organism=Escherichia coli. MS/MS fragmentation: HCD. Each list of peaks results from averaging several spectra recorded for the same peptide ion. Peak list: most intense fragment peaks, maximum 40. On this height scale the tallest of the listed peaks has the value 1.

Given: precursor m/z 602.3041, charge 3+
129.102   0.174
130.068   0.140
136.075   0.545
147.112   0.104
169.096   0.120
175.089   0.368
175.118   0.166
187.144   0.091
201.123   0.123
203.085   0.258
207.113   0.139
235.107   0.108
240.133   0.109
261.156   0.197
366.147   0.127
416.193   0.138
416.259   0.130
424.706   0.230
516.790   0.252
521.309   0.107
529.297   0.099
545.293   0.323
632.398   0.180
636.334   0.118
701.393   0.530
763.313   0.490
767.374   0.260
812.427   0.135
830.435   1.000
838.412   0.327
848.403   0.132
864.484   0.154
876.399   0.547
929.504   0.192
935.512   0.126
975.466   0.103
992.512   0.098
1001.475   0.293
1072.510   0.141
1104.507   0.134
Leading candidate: GYSHGFNIVEVGEQIR
Assignment confidence: 90%
Modifications: none | Calculated mass: 1803.8904 Da | Intensity explained: 46% | Protein's organism: Escherichia coli
Peak identities:
129.102   0.174 "unassigned"
130.068   0.140 "unassigned"
136.075   0.545 "imm Y"
147.112   0.104 "unassigned"
169.096   0.120 "unassigned"
175.089   0.368 "unassigned"
175.118   0.166 "y(1)"
187.144   0.091 "unassigned"
201.123   0.123 "unassigned"
203.085   0.258 "unassigned"
207.113   0.139 "unassigned"
235.107   0.108 "unassigned"
240.133   0.109 "unassigned"
261.156   0.197 "unassigned"
366.147   0.127 "unassigned"
416.193   0.138 "unassigned"
416.259   0.130 "y(3)"
424.706   0.230 "unassigned"
516.790   0.252 "unassigned"
521.309   0.107 "unassigned"
529.297   0.099 "unassigned"
545.293   0.323 "unassigned"
632.398   0.180 "unassigned"
636.334   0.118 "unassigned"
701.393   0.530 "y(6)"
763.313   0.490 "b(7)"
767.374   0.260 "unassigned"
812.427   0.135 "y(7)-H2O"
830.435   1.000 "y(7)"
838.412   0.327 "unassigned"
848.403   0.132 "a(8)"
864.484   0.154 "unassigned"
876.399   0.547 "b(8)"
929.504   0.192 "y(8)"
935.512   0.126 "unassigned"
975.466   0.103 "b(9)"
992.512   0.098 "unassigned"
1001.475   0.293 "unassigned"
1072.510   0.141 "unassigned"
1104.507   0.134 "b(10)"